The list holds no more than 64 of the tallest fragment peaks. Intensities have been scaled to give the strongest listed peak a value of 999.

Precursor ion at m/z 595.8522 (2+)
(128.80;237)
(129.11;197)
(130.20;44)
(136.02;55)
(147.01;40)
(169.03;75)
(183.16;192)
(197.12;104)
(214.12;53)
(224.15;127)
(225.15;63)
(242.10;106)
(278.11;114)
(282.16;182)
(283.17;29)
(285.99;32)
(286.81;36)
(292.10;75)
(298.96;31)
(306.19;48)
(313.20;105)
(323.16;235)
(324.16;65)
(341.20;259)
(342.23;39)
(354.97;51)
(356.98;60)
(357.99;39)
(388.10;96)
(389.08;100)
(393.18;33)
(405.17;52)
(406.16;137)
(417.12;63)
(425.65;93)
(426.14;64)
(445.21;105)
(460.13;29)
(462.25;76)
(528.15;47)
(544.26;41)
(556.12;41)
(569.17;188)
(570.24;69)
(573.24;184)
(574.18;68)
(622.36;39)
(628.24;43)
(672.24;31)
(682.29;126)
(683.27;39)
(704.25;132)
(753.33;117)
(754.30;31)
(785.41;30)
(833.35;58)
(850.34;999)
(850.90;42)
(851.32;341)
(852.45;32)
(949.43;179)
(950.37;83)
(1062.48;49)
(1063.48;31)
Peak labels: 129.11: y1-H2O, 136.02: immonium Y, 147.01: y1, 214.12: a2, 224.15: b2-H2O, 242.10: b2, 278.11: y2, 313.20: a3, 323.16: b3-H2O, 341.20: b3, 388.10: y3-H2O, 389.08: y3-NH3, 406.16: y3, 425.65: y7++, 569.17: y4, 570.24: y4 isotope, 622.36: b6, 682.29: y5, 683.27: y5 isotope, 753.33: y6, 754.30: y6 isotope, 785.41: b7, 833.35: y7-NH3, 850.34: y7, 949.43: y8, 950.37: y8 isotope, 1062.48: y9, 1063.48: y9 isotope
Proposed sequence: KLVPALYQMK
Confidence in the match: 0.99
Error: +0.5 ppm; Share of listed intensity explained: 57%; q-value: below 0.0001; Organism: Trichodesmium erythraeum; Residues whose order the peaks leave open: none

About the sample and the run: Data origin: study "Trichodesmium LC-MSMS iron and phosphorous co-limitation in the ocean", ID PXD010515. Taxonomy: Trichodesmium erythraeum IMS101. Experimental condition: strain: IMS101. For digestion, trypsin was used. For these measurements the instrument was Orbitrap Fusion. MS2 resolution: low (0.5 m/z tolerance).